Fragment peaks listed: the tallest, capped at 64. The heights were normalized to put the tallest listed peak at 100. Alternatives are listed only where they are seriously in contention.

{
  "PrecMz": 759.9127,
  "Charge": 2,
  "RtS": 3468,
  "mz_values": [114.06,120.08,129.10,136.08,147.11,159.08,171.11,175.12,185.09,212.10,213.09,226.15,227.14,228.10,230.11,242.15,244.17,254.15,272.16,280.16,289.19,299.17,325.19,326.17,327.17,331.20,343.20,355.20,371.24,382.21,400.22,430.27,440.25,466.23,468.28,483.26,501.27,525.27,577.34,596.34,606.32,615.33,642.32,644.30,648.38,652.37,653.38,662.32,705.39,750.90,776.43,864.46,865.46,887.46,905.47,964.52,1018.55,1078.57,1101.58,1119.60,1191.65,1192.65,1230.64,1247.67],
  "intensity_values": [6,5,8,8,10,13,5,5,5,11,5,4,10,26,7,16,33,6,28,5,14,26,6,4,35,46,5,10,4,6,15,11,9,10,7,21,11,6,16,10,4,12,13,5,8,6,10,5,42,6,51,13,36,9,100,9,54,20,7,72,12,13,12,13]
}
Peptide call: TGLQTIEAGAFVSPK (99%)
Chemical formula: C68H111N17O22
Theoretical neutral mass: 1517.8090 Da
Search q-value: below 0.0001
Protein match: hydroxymethylglutaryl-CoA lyase (SMACR_04155, A0A8S8ZMD5)
Taxon: Sordaria macrospora
Neutral mass: 1517.811 Da
Residues whose order the peaks leave open: T1-G2
Explained peaks:
120.08 immonium F
129.10 y(1)-18
147.11 y(1)
159.08 b(2)
171.11 int(GL)
185.09 int(SP)
212.10 int(QT-18)
226.15 y(2)-18
227.14 y(2)-17
230.11 int(QT)
242.15 int(LQ)
244.17 y(2)
254.15 b(3)-18
272.16 b(3)
299.17 int(GLQ)
325.19 int(LQT-18)
331.20 y(3)
343.20 int(LQT)
382.21 b(4)-18
400.22 b(4)
430.27 y(4)
483.26 b(5)-18
501.27 b(5)
577.34 y(5)
596.34 b(6)-18
615.33 y(12)-18^2
648.38 y(6)
705.39 y(7)
750.90 prec-18^2
776.43 y(8)
887.46 y(9)-18
905.47 y(9)
1018.55 y(10)
1101.58 y(11)-18
1119.60 y(11)
1230.64 y(12)-17
1247.67 y(12)

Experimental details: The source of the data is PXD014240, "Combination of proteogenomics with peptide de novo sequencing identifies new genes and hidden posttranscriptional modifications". The sample comes from Sordaria macrospora. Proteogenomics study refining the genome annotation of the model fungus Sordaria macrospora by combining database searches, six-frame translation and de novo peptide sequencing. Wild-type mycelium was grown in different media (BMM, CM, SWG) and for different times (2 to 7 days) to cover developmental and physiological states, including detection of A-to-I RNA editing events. Conditions of this sample: strain: R19027 (wild type); genotype: wild type; genome: PRJNA391581; material: mycelium; time: 7 days; medium: BMM liquid medium; method: trypsin digestion, pH 8. Proteins were digested with trypsin.